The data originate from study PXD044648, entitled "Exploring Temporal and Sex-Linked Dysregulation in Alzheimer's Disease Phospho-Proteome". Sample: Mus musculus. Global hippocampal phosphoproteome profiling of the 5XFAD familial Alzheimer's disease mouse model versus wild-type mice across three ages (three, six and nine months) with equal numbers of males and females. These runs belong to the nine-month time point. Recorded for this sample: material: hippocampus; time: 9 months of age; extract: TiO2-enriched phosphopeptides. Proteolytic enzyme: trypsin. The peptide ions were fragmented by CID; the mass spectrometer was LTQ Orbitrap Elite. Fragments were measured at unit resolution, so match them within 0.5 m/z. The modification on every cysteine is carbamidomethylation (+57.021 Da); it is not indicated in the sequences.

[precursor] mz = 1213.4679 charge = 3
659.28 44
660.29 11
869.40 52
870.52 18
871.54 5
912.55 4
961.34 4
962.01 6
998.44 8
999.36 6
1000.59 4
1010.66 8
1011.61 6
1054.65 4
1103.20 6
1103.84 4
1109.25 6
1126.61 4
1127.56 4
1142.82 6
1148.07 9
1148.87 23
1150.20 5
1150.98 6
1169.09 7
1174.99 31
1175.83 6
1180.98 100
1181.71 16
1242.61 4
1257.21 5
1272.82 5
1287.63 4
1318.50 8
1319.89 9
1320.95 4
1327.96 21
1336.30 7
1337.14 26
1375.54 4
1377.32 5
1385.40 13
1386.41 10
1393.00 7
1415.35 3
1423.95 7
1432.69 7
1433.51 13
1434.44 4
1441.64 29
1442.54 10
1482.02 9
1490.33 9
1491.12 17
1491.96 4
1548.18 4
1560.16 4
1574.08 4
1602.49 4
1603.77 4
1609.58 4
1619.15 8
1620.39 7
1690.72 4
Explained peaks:
659.28 y7
869.40 y9
870.52 y9 M+1
998.44 y10
999.36 y10 M+1
1126.61 y11
1180.98 precursor-H3PO4^3
1242.61 y22^2
1318.50 b11
1336.30 b23-H3PO4^2
1385.40 b23^2 or b24-H3PO4^2
1432.69 y25^2
1433.51 b12
1434.44 b12 M+1
1441.64 b25-H3PO4^2
1690.72 b15
Match: SQSELDDQHDYDSVAS(ph)DEDT(ph)DQEPLPSAGATR
How sure: 65%
Alternatives: SQSELDDQHDYDS(ph)VAS(ph)DEDTDQEPLPSAGATR 25%; SQSELDDQHDYDS(ph)VASDEDT(ph)DQEPLPSAGATR 5%
The fragments leave the site open.
From protein: ARF GTPase-activating protein GIT1 (Git1, Q68FF6)
Residues: 382-413
Organism: Mus musculus